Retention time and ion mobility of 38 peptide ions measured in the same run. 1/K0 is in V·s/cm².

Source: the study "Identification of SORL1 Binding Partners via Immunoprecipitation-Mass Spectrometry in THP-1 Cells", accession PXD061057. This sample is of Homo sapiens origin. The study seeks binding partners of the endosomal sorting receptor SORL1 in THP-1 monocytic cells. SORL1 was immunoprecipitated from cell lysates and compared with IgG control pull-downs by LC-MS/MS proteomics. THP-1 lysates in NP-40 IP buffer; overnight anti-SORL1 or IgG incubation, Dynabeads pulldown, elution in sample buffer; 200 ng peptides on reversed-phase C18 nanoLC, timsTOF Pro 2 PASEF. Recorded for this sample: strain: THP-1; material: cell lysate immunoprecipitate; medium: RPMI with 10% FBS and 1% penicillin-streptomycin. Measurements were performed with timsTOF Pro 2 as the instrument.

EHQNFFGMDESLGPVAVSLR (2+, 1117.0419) RT 60.4 min; 1/K0 = 1.217
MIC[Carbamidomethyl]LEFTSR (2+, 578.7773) RT 45.7 min; 1/K0 = 0.876
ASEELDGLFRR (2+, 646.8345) RT 38.2 min; 1/K0 = 0.927
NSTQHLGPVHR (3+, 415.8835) RT 10.9 min; 1/K0 = 0.705
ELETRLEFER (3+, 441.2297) RT 33.8 min; 1/K0 = 0.755
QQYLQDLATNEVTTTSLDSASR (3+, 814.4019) RT 51.7 min; 1/K0 = 0.937
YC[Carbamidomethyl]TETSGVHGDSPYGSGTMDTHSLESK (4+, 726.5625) RT 31.1 min; 1/K0 = 0.973
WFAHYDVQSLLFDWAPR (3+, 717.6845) RT 67.1 min; 1/K0 = 0.885
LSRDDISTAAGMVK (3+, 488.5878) RT 35.0 min; 1/K0 = 0.751
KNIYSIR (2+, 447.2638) RT 17.0 min; 1/K0 = 0.796
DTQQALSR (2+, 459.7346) RT 12.9 min; 1/K0 = 0.780
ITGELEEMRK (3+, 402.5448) RT 22.2 min; 1/K0 = 0.735
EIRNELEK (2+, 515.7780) RT 14.6 min; 1/K0 = 0.804
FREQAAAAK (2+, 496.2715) RT 3.2 min; 1/K0 = 0.831
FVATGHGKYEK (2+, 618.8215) RT 10.4 min; 1/K0 = 0.943
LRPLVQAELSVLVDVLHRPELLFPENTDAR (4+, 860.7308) RT 67.8 min; 1/K0 = 1.015
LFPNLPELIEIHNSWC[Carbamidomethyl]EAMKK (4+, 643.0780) RT 64.9 min; 1/K0 = 0.850
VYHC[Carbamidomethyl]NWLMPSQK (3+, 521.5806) RT 34.7 min; 1/K0 = 0.762
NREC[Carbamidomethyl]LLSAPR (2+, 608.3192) RT 21.7 min; 1/K0 = 0.893
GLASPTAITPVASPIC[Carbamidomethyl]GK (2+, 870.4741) RT 47.4 min; 1/K0 = 1.046
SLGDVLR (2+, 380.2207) RT 31.7 min; 1/K0 = 0.736
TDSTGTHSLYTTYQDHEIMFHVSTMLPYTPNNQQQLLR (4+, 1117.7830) RT 60.1 min; 1/K0 = 1.118
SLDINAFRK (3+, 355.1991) RT 31.8 min; 1/K0 = 0.694
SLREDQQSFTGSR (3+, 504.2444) RT 19.9 min; 1/K0 = 0.743
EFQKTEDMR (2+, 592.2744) RT 14.5 min; 1/K0 = 0.894
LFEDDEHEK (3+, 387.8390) RT 17.3 min; 1/K0 = 0.704
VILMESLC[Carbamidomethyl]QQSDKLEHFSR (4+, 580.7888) RT 49.4 min; 1/K0 = 0.852
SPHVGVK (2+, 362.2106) RT 2.2 min; 1/K0 = 0.698
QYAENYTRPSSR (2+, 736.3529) RT 16.2 min; 1/K0 = 0.974
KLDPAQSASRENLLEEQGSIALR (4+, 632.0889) RT 42.2 min; 1/K0 = 0.894
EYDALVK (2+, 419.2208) RT 24.6 min; 1/K0 = 0.793
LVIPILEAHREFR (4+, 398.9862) RT 47.5 min; 1/K0 = 0.738
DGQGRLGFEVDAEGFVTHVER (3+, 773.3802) RT 52.2 min; 1/K0 = 1.002
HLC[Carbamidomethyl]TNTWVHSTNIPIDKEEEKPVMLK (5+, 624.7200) RT 40.8 min; 1/K0 = 0.883
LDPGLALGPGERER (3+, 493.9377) RT 33.7 min; 1/K0 = 0.752
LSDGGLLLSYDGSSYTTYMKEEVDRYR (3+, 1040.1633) RT 59.9 min; 1/K0 = 1.108
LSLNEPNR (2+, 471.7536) RT 23.2 min; 1/K0 = 0.782
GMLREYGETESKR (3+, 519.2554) RT 17.0 min; 1/K0 = 0.796